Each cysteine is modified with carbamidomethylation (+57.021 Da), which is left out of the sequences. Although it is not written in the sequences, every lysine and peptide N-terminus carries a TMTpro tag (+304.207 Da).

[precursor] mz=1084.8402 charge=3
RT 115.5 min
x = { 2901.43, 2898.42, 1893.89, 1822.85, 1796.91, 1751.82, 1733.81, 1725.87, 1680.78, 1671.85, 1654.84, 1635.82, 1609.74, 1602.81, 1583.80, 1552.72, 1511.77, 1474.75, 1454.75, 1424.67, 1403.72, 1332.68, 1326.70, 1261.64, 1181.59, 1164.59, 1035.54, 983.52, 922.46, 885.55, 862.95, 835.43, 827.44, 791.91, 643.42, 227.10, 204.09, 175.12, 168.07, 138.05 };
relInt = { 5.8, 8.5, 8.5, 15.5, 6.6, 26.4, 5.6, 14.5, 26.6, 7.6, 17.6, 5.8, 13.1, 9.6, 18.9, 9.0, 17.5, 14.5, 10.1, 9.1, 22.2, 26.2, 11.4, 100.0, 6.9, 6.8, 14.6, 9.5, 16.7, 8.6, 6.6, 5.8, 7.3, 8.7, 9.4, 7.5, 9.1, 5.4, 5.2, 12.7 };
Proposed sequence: RLS[Phospho]LES[Phospho]EGANEGAAAAPELSALEEAFR
Confidence: 99%
Mods: phosphorylation on S3 and phosphorylation on S6
Precursor mass error: -2.6 ppm
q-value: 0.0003
Precursor neutral mass: 3251.499 Da
What each peak is:
y1 175.12
internal PE 227.10
b3-98 643.42
y7 835.43
b5-98 885.55
y8 922.46
b5 983.52
y9 1035.54
y10 1164.59
b7-98 1181.59
y11 1261.64
y12 1332.68
y13 1403.72
y14 1474.75
b11-98 1552.72
y16 1602.81
b12-98 1609.74
b13-98 1680.78
b14-98 1751.82
b15-98 1822.85
b16-98 1893.89

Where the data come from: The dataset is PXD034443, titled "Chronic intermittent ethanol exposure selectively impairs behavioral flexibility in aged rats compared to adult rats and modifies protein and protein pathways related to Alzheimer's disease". Taxon: Rattus norvegicus. The proteins were cleaved with trypsin. Note that the instrument was Q Exactive HF.